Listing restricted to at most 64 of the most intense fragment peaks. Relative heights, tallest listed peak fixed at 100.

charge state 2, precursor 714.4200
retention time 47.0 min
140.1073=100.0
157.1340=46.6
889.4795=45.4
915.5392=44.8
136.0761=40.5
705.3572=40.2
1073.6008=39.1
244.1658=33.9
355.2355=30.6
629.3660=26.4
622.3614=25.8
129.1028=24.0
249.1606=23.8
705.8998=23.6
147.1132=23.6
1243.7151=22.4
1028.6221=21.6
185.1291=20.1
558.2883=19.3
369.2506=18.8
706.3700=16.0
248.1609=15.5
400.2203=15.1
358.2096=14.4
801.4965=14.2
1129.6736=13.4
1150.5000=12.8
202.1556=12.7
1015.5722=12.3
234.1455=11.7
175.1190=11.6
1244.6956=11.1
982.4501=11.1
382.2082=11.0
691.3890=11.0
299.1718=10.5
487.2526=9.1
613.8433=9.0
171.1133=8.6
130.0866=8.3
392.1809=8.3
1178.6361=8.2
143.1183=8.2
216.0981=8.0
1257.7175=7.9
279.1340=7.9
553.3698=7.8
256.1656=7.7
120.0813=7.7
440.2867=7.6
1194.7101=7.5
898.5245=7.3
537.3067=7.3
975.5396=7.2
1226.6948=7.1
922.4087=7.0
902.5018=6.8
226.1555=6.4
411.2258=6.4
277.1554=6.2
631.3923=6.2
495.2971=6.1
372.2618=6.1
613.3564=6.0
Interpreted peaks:
129.1028: y1-H2O
130.0866: y1-NH3
147.1132: y1
157.1340: a2
185.1291: b2
234.1455: y2
299.1718: b3
382.2082: b4-H2O
400.2203: b4
495.2971: b5-H2O
613.3564: y11-H2O 2+
613.8433: y11-NH3 2+
622.3614: y11 2+
631.3923: y5
801.4965: y7
915.5392: y8
1028.6221: y9
1129.6736: y10
1226.6948: y11-NH3
1243.7151: y11
Interpretation: AINTLNGLRLQSK
Posterior probability: 99%
PTMs: none
Molecular formula: C61H110N20O19
Mass error: -0.1 ppm
Bond coverage: 8 of 12
Protein match: ELAV-like protein 1 (ELAVL1, Q15717)
Protein positions: 77-89
Protein's organism: Homo sapiens
Measured neutral mass: 1426.825 Da
Residues whose order the peaks leave open: A1-I2, G7-L8, R9-Q11

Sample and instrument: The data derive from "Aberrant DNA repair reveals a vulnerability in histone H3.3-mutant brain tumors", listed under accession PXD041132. The sample under study is from Homo sapiens. The protease used was trypsin. MS/MS on Q Exactive HF, fragmentation by HCD.